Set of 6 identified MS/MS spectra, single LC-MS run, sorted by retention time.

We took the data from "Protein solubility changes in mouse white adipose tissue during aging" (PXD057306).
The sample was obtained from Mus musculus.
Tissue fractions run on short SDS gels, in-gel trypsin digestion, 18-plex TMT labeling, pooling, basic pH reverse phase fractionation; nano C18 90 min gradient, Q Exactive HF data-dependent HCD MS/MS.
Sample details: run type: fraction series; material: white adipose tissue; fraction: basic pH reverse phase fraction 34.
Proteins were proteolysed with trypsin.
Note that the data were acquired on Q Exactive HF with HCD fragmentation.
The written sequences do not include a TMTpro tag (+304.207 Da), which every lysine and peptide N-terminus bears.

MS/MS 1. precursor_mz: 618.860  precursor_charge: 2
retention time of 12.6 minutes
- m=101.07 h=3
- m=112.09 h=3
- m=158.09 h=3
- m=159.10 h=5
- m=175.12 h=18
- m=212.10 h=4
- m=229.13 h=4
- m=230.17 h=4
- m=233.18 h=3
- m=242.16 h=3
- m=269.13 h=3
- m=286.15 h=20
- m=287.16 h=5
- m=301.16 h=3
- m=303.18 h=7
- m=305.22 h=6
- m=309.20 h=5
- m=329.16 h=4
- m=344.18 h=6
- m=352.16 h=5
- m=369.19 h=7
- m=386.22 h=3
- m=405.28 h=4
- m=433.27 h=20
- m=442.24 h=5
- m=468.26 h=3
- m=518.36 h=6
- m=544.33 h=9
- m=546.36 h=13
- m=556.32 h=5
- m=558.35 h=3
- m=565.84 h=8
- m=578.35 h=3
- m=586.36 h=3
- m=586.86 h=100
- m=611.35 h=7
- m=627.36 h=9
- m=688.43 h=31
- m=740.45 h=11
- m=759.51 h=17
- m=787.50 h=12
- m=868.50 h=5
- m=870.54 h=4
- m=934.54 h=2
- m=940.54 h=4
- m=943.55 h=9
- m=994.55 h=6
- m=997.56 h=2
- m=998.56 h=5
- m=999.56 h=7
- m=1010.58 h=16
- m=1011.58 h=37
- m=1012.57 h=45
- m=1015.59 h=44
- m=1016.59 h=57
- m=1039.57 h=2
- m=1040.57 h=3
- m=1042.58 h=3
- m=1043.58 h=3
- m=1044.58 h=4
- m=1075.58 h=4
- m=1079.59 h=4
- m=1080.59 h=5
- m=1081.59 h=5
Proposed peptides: {"QIAAVM[+15.9949]QR": "99%"}
Peak labels:
- m=101.07 h=3 "immonium Q"
- m=112.09 h=3 "immonium R-NH3"
- m=158.09 h=3 "y1-NH3"
- m=159.10 h=5 "none"
- m=175.12 h=18 "y1"
- m=212.10 h=4 "none"
- m=229.13 h=4 "none"
- m=230.17 h=4 "none"
- m=233.18 h=3 "none"
- m=242.16 h=3 "none"
- m=269.13 h=3 "none"
- m=286.15 h=20 "y2-NH3"
- m=287.16 h=5 "none"
- m=301.16 h=3 "none"
- m=303.18 h=7 "y2"
- m=305.22 h=6 "intact tag"
- m=309.20 h=5 "none"
- m=329.16 h=4 "none"
- m=344.18 h=6 "none"
- m=352.16 h=5 "none"
- m=369.19 h=7 "none"
- m=386.22 h=3 "y3-CH4SO"
- m=405.28 h=4 "a1"
- m=433.27 h=20 "b1"
- m=442.24 h=5 "none"
- m=468.26 h=3 "none"
- m=518.36 h=6 "a2"
- m=544.33 h=9 "none"
- m=546.36 h=13 "b2"
- m=556.32 h=5 "y5-CH4SO"
- m=558.35 h=3 "none"
- m=565.84 h=8 "none"
- m=578.35 h=3 "none"
- m=586.36 h=3 "none"
- m=586.86 h=100 "parent-CH4SO++"
- m=611.35 h=7 "none"
- m=627.36 h=9 "y6-CH4SO"
- m=688.43 h=31 "b4"
- m=740.45 h=11 "y7-CH4SO"
- m=759.51 h=17 "a5"
- m=787.50 h=12 "b5"
- m=868.50 h=5 "none"
- m=870.54 h=4 "b6-CH4SO"
- m=934.54 h=2 "b6"
- m=940.54 h=4 "none"
- m=943.55 h=9 "none"
- m=994.55 h=6 "none"
- m=997.56 h=2 "none"
- m=998.56 h=5 "none"
- m=999.56 h=7 "none"
- m=1010.58 h=16 "none"
- m=1011.58 h=37 "none"
- m=1012.57 h=45 "none"
- m=1015.59 h=44 "none"
- m=1016.59 h=57 "none"
- m=1039.57 h=2 "none"
- m=1040.57 h=3 "none"
- m=1042.58 h=3 "none"
- m=1043.58 h=3 "none"
- m=1044.58 h=4 "b7-H2O"
- m=1075.58 h=4 "none"
- m=1079.59 h=4 "none"
- m=1080.59 h=5 "none"
- m=1081.59 h=5 "none"

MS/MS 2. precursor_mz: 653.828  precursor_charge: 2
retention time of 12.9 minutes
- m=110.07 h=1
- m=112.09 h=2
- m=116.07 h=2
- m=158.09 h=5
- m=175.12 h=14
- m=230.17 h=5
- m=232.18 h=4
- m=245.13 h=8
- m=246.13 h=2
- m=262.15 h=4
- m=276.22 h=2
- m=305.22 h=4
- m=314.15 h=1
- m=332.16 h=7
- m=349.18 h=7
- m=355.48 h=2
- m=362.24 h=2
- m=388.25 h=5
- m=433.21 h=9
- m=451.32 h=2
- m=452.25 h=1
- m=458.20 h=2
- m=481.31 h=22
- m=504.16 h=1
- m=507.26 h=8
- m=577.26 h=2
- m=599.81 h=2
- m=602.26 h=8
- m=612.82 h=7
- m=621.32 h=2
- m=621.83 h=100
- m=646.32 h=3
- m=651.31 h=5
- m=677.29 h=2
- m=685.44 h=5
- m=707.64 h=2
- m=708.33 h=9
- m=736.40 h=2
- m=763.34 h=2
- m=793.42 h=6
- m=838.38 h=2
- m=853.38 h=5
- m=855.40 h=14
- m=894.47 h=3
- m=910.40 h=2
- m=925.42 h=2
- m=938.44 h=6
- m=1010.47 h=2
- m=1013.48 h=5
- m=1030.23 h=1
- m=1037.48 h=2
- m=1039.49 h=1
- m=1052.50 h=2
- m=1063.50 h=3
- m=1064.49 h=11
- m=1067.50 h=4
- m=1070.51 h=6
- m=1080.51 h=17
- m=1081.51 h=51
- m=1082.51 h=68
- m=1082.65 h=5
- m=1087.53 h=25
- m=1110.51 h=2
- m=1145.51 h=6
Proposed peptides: {"M[+15.9949]FGGSGTSSR": "99%"}
Peak labels:
- m=110.07 h=1 "none"
- m=112.09 h=2 "immonium R-NH3"
- m=116.07 h=2 "none"
- m=158.09 h=5 "y1-NH3"
- m=175.12 h=14 "y1"
- m=230.17 h=5 "none"
- m=232.18 h=4 "none"
- m=245.13 h=8 "y2-NH3"
- m=246.13 h=2 "none"
- m=262.15 h=4 "y2"
- m=276.22 h=2 "none"
- m=305.22 h=4 "intact tag"
- m=314.15 h=1 "none"
- m=332.16 h=7 "y3-NH3"
- m=349.18 h=7 "y3"
- m=355.48 h=2 "none"
- m=362.24 h=2 "none"
- m=388.25 h=5 "none"
- m=433.21 h=9 "y4-NH3"
- m=451.32 h=2 "none"
- m=452.25 h=1 "b1"
- m=458.20 h=2 "none"
- m=481.31 h=22 "none"
- m=504.16 h=1 "none"
- m=507.26 h=8 "y5"
- m=577.26 h=2 "y6-NH3"
- m=599.81 h=2 "none"
- m=602.26 h=8 "none"
- m=612.82 h=7 "none"
- m=621.32 h=2 "none"
- m=621.83 h=100 "parent-CH4SO++"
- m=646.32 h=3 "none"
- m=651.31 h=5 "y7"
- m=677.29 h=2 "none"
- m=685.44 h=5 "none"
- m=707.64 h=2 "none"
- m=708.33 h=9 "y8"
- m=736.40 h=2 "b5-CH4SO"
- m=763.34 h=2 "none"
- m=793.42 h=6 "b6-CH4SO"
- m=838.38 h=2 "y9-NH3"
- m=853.38 h=5 "none"
- m=855.40 h=14 "y9"
- m=894.47 h=3 "b7-CH4SO"
- m=910.40 h=2 "none"
- m=925.42 h=2 "none"
- m=938.44 h=6 "none"
- m=1010.47 h=2 "none"
- m=1013.48 h=5 "none"
- m=1030.23 h=1 "none"
- m=1037.48 h=2 "none"
- m=1039.49 h=1 "none"
- m=1052.50 h=2 "none"
- m=1063.50 h=3 "none"
- m=1064.49 h=11 "none"
- m=1067.50 h=4 "none"
- m=1070.51 h=6 "none"
- m=1080.51 h=17 "none"
- m=1081.51 h=51 "none"
- m=1082.51 h=68 "none"
- m=1082.65 h=5 "none"
- m=1087.53 h=25 "none"
- m=1110.51 h=2 "none"
- m=1145.51 h=6 "none"

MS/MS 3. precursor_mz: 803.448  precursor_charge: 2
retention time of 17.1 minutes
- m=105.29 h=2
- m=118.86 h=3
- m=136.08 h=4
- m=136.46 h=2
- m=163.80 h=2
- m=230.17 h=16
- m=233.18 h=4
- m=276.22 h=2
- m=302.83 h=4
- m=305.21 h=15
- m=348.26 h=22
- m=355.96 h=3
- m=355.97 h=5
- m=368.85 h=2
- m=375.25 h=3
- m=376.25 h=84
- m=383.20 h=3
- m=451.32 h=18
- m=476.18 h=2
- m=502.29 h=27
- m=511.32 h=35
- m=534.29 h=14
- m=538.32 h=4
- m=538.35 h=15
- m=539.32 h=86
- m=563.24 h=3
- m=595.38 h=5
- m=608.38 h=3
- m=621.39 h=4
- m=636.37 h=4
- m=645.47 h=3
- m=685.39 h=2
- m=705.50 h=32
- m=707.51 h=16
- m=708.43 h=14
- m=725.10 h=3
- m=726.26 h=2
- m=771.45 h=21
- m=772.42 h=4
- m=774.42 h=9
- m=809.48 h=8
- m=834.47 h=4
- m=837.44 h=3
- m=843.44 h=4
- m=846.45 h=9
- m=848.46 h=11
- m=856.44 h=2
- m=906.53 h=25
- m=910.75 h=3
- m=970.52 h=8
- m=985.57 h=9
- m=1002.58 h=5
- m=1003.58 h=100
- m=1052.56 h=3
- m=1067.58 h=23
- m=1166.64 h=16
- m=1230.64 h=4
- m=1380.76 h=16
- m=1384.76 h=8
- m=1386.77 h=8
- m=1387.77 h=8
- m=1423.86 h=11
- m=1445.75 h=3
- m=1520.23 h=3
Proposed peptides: {"AYPPTSM[+15.9949]SK": "99%"}
Peak labels:
- m=105.29 h=2 "none"
- m=118.86 h=3 "none"
- m=136.08 h=4 "immonium Y"
- m=136.46 h=2 "none"
- m=163.80 h=2 "none"
- m=230.17 h=16 "none"
- m=233.18 h=4 "none"
- m=276.22 h=2 "none"
- m=302.83 h=4 "none"
- m=305.21 h=15 "intact tag"
- m=348.26 h=22 "a1"
- m=355.96 h=3 "none"
- m=355.97 h=5 "none"
- m=368.85 h=2 "none"
- m=375.25 h=3 "none"
- m=376.25 h=84 "b1"
- m=383.20 h=3 "int PPTS"
- m=451.32 h=18 "y1"
- m=476.18 h=2 "none"
- m=502.29 h=27 "y7-CH4SO++"
- m=511.32 h=35 "a2"
- m=534.29 h=14 "y7++"
- m=538.32 h=4 "none"
- m=538.35 h=15 "y2"
- m=539.32 h=86 "b2"
- m=563.24 h=3 "none"
- m=595.38 h=5 "none"
- m=608.38 h=3 "a3"
- m=621.39 h=4 "y3-CH4SO"
- m=636.37 h=4 "b3"
- m=645.47 h=3 "none"
- m=685.39 h=2 "y3"
- m=705.50 h=32 "none"
- m=707.51 h=16 "none"
- m=708.43 h=14 "y4-CH4SO"
- m=725.10 h=3 "none"
- m=726.26 h=2 "none"
- m=771.45 h=21 "parent-CH4SO++"
- m=772.42 h=4 "y4"
- m=774.42 h=9 "none"
- m=809.48 h=8 "y5-CH4SO"
- m=834.47 h=4 "b5"
- m=837.44 h=3 "none"
- m=843.44 h=4 "none"
- m=846.45 h=9 "none"
- m=848.46 h=11 "none"
- m=856.44 h=2 "y5-NH3"
- m=906.53 h=25 "y6-CH4SO"
- m=910.75 h=3 "none"
- m=970.52 h=8 "y6"
- m=985.57 h=9 "none"
- m=1002.58 h=5 "none"
- m=1003.58 h=100 "y7-CH4SO"
- m=1052.56 h=3 "none"
- m=1067.58 h=23 "y7"
- m=1166.64 h=16 "y8-CH4SO"
- m=1230.64 h=4 "y8"
- m=1380.76 h=16 "none"
- m=1384.76 h=8 "none"
- m=1386.77 h=8 "none"
- m=1387.77 h=8 "none"
- m=1423.86 h=11 "none"
- m=1445.75 h=3 "none"
- m=1520.23 h=3 "none"

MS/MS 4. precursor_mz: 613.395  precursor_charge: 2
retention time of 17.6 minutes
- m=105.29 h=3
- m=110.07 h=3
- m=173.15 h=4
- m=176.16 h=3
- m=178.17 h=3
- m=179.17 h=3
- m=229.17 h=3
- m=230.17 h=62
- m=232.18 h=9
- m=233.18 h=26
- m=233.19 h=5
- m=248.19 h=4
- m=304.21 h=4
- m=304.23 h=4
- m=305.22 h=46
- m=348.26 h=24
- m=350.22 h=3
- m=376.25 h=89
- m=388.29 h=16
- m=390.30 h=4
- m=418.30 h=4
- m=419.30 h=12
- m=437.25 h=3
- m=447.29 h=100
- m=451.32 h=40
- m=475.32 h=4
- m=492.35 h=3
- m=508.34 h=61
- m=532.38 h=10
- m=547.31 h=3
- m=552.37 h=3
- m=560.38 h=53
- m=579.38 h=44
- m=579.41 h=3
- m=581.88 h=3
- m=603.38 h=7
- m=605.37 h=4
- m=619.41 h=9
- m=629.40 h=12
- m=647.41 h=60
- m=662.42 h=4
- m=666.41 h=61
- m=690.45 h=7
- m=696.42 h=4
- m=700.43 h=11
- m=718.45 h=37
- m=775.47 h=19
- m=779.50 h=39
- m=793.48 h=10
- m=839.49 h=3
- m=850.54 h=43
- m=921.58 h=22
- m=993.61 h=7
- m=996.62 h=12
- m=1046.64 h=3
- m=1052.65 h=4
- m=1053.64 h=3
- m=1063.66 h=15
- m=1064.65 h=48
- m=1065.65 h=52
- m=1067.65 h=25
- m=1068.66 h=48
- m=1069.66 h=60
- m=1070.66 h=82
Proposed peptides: {"AALSAGK": "99%"}
Peak labels:
- m=105.29 h=3 "none"
- m=110.07 h=3 "none"
- m=173.15 h=4 "none"
- m=176.16 h=3 "none"
- m=178.17 h=3 "none"
- m=179.17 h=3 "none"
- m=229.17 h=3 "none"
- m=230.17 h=62 "none"
- m=232.18 h=9 "none"
- m=233.18 h=26 "none"
- m=233.19 h=5 "none"
- m=248.19 h=4 "none"
- m=304.21 h=4 "none"
- m=304.23 h=4 "none"
- m=305.22 h=46 "intact tag"
- m=348.26 h=24 "a1"
- m=350.22 h=3 "none"
- m=376.25 h=89 "b1"
- m=388.29 h=16 "none"
- m=390.30 h=4 "none"
- m=418.30 h=4 "none"
- m=419.30 h=12 "a2"
- m=437.25 h=3 "none"
- m=447.29 h=100 "b2"
- m=451.32 h=40 "y1"
- m=475.32 h=4 "none"
- m=492.35 h=3 "none"
- m=508.34 h=61 "y2"
- m=532.38 h=10 "a3"
- m=547.31 h=3 "none"
- m=552.37 h=3 "none"
- m=560.38 h=53 "b3"
- m=579.38 h=44 "y3"
- m=579.41 h=3 "none"
- m=581.88 h=3 "none"
- m=603.38 h=7 "none"
- m=605.37 h=4 "none"
- m=619.41 h=9 "a4"
- m=629.40 h=12 "b4-H2O"
- m=647.41 h=60 "b4"
- m=662.42 h=4 "none"
- m=666.41 h=61 "y4"
- m=690.45 h=7 "a5"
- m=696.42 h=4 "none"
- m=700.43 h=11 "b5-H2O"
- m=718.45 h=37 "b5"
- m=775.47 h=19 "b6"
- m=779.50 h=39 "y5"
- m=793.48 h=10 "none"
- m=839.49 h=3 "none"
- m=850.54 h=43 "y6"
- m=921.58 h=22 "none"
- m=993.61 h=7 "none"
- m=996.62 h=12 "none"
- m=1046.64 h=3 "none"
- m=1052.65 h=4 "none"
- m=1053.64 h=3 "none"
- m=1063.66 h=15 "none"
- m=1064.65 h=48 "none"
- m=1065.65 h=52 "none"
- m=1067.65 h=25 "none"
- m=1068.66 h=48 "none"
- m=1069.66 h=60 "none"
- m=1070.66 h=82 "none"

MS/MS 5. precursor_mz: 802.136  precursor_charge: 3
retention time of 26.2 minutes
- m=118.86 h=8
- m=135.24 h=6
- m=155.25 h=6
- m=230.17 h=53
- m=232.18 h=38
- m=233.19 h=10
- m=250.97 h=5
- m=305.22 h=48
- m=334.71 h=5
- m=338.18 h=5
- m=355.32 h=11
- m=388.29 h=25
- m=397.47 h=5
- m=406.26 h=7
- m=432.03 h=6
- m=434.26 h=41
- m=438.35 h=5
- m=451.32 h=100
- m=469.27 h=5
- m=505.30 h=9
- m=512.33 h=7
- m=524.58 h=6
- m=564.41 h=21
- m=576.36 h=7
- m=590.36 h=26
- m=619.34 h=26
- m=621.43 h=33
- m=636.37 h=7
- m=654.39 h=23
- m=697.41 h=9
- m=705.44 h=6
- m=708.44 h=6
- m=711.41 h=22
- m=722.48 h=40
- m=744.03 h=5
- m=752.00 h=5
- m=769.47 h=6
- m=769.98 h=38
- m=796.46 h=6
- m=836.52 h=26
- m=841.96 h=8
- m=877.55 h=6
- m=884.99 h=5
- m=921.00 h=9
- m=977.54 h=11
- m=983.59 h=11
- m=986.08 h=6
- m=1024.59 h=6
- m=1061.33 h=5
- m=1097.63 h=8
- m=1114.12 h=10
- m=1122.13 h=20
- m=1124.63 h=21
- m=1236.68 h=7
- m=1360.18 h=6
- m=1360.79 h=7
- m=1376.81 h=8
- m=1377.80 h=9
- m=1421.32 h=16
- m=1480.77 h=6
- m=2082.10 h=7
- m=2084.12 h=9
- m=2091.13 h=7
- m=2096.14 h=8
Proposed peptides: {"EANKQQNFNTGIK": "99%"}
Peak labels:
- m=118.86 h=8 "none"
- m=135.24 h=6 "none"
- m=155.25 h=6 "none"
- m=230.17 h=53 "none"
- m=232.18 h=38 "none"
- m=233.19 h=10 "none"
- m=250.97 h=5 "none"
- m=305.22 h=48 "intact tag"
- m=334.71 h=5 "none"
- m=338.18 h=5 "none"
- m=355.32 h=11 "none"
- m=388.29 h=25 "none"
- m=397.47 h=5 "none"
- m=406.26 h=7 "a1"
- m=432.03 h=6 "none"
- m=434.26 h=41 "b1"
- m=438.35 h=5 "none"
- m=451.32 h=100 "y1"
- m=469.27 h=5 "none"
- m=505.30 h=9 "b2"
- m=512.33 h=7 "none"
- m=524.58 h=6 "none"
- m=564.41 h=21 "y2"
- m=576.36 h=7 "none"
- m=590.36 h=26 "b5++"
- m=619.34 h=26 "b3"
- m=621.43 h=33 "y3"
- m=636.37 h=7 "none"
- m=654.39 h=23 "b6++"
- m=697.41 h=9 "none"
- m=705.44 h=6 "none"
- m=708.44 h=6 "none"
- m=711.41 h=22 "b7++"
- m=722.48 h=40 "y4"
- m=744.03 h=5 "none"
- m=752.00 h=5 "none"
- m=769.47 h=6 "none"
- m=769.98 h=38 "none"
- m=796.46 h=6 "parent-NH3+++"
- m=836.52 h=26 "y5"
- m=841.96 h=8 "b9++"
- m=877.55 h=6 "none"
- m=884.99 h=5 "none"
- m=921.00 h=9 "b11++"
- m=977.54 h=11 "b12++"
- m=983.59 h=11 "y6"
- m=986.08 h=6 "y12++"
- m=1024.59 h=6 "none"
- m=1061.33 h=5 "none"
- m=1097.63 h=8 "y7"
- m=1114.12 h=10 "none"
- m=1122.13 h=20 "none"
- m=1124.63 h=21 "none"
- m=1236.68 h=7 "none"
- m=1360.18 h=6 "none"
- m=1360.79 h=7 "none"
- m=1376.81 h=8 "none"
- m=1377.80 h=9 "none"
- m=1421.32 h=16 "none"
- m=1480.77 h=6 "none"
- m=2082.10 h=7 "none"
- m=2084.12 h=9 "none"
- m=2091.13 h=7 "none"
- m=2096.14 h=8 "none"

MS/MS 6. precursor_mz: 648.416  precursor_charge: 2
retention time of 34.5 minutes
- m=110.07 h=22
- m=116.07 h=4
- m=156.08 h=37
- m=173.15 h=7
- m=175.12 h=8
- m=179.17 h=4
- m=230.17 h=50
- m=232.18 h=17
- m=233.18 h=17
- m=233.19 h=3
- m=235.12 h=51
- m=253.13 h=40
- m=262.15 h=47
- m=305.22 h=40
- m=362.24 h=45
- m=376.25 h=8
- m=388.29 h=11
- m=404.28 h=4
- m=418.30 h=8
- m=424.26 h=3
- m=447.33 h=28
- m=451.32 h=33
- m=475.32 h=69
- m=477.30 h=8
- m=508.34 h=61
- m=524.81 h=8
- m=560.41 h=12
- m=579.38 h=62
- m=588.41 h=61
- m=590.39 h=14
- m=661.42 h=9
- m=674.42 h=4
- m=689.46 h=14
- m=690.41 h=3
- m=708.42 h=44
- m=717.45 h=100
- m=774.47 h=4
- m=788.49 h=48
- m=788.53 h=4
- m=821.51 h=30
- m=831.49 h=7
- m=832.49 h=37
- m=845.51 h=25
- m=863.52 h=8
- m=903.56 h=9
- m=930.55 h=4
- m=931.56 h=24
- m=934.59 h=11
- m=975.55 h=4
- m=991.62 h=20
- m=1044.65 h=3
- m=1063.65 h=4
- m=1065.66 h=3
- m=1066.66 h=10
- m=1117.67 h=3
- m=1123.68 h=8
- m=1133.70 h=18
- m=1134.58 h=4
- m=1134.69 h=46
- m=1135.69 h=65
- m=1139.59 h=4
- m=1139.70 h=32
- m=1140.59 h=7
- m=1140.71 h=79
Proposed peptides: {"GLLEAGK": "85%", "GILEAGK": "15%"}
The I/L forms fit the peaks equally well.
Peak labels under the best match:
- m=110.07 h=22 "none"
- m=116.07 h=4 "none"
- m=156.08 h=37 "none"
- m=173.15 h=7 "none"
- m=175.12 h=8 "none"
- m=179.17 h=4 "none"
- m=230.17 h=50 "none"
- m=232.18 h=17 "none"
- m=233.18 h=17 "none"
- m=233.19 h=3 "none"
- m=235.12 h=51 "none"
- m=253.13 h=40 "none"
- m=262.15 h=47 "none"
- m=305.22 h=40 "intact tag"
- m=362.24 h=45 "b1"
- m=376.25 h=8 "none"
- m=388.29 h=11 "none"
- m=404.28 h=4 "none"
- m=418.30 h=8 "none"
- m=424.26 h=3 "none"
- m=447.33 h=28 "a2"
- m=451.32 h=33 "y1"
- m=475.32 h=69 "b2"
- m=477.30 h=8 "none"
- m=508.34 h=61 "y2"
- m=524.81 h=8 "none"
- m=560.41 h=12 "a3"
- m=579.38 h=62 "y3"
- m=588.41 h=61 "b3"
- m=590.39 h=14 "none"
- m=661.42 h=9 "none"
- m=674.42 h=4 "none"
- m=689.46 h=14 "a4"
- m=690.41 h=3 "y4-H2O"
- m=708.42 h=44 "y4"
- m=717.45 h=100 "b4"
- m=774.47 h=4 "none"
- m=788.49 h=48 "b5"
- m=788.53 h=4 "none"
- m=821.51 h=30 "y5"
- m=831.49 h=7 "none"
- m=832.49 h=37 "none"
- m=845.51 h=25 "b6"
- m=863.52 h=8 "none"
- m=903.56 h=9 "none"
- m=930.55 h=4 "none"
- m=931.56 h=24 "none"
- m=934.59 h=11 "y6"
- m=975.55 h=4 "none"
- m=991.62 h=20 "none"
- m=1044.65 h=3 "none"
- m=1063.65 h=4 "none"
- m=1065.66 h=3 "none"
- m=1066.66 h=10 "none"
- m=1117.67 h=3 "none"
- m=1123.68 h=8 "none"
- m=1133.70 h=18 "none"
- m=1134.58 h=4 "none"
- m=1134.69 h=46 "none"
- m=1135.69 h=65 "none"
- m=1139.59 h=4 "none"
- m=1139.70 h=32 "none"
- m=1140.59 h=7 "none"
- m=1140.71 h=79 "none"